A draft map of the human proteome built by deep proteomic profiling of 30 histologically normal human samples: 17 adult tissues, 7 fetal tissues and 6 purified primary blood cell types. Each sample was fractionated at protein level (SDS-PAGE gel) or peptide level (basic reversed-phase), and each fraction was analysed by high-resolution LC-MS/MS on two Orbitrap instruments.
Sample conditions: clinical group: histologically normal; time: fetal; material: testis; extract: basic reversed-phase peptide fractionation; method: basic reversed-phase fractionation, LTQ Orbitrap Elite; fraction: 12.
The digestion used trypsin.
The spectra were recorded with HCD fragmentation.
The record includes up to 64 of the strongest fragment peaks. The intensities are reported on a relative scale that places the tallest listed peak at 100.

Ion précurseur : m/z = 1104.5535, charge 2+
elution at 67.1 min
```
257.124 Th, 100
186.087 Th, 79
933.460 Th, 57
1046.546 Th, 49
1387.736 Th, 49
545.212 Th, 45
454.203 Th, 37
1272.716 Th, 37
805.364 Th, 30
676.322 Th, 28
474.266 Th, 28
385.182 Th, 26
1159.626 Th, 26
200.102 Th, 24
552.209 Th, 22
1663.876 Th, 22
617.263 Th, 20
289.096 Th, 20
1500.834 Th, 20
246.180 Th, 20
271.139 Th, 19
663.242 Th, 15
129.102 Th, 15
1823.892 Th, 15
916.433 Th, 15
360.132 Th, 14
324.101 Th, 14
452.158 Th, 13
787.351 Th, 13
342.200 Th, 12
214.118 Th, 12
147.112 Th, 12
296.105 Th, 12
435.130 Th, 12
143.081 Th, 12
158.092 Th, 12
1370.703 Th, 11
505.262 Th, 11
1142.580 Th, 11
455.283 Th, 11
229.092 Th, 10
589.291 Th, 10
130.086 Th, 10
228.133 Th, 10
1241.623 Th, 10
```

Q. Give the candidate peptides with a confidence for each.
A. [Carbamyl]-AAAQC[Carbamidomethyl]YIDLIIKESDNNVK
Estimated probability: 0.99

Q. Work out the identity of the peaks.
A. 129.102 (y(1)-H2O) | 130.086 (y(1)-NH3) | 143.081 (AA internal) | 147.112 (y(1)) | 158.092 (a(2)) | 186.087 (b(2)) | 200.102 (AQ internal) | 214.118 (NV internal) | 229.092 (NN internal) | 246.180 (y(2)) | 257.124 (b(3)) | 271.139 (AAQ internal) | 289.096 (QC[Carbamidomethyl] internal) | 296.105 (C[Carbamidomethyl]Y-CO internal) | 324.101 (C[Carbamidomethyl]Y internal) | 342.200 (IDL internal) | 360.132 (AQC[Carbamidomethyl] internal) | 385.182 (b(4)) | 452.158 (QC[Carbamidomethyl]Y internal) | 455.283 (IDLI internal) | 474.266 (y(4)) | 505.262 (YIDL internal) | 545.212 (b(5)) | 552.209 (C[Carbamidomethyl]YID internal) | 589.291 (y(5)) | 676.322 (y(6)) | 787.351 (y(7)-H2O) | 805.364 (y(7)) | 916.433 (y(8)-NH3) | 933.460 (y(8)) | 1046.546 (y(9)) | 1159.626 (y(10)) | 1272.716 (y(11)) | 1370.703 (y(12)-NH3) | 1387.736 (y(12)) | 1500.834 (y(13)) | 1663.876 (y(14))

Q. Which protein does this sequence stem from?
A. Coatomer subunit beta (COPB1, P53618), residues 280 to 298.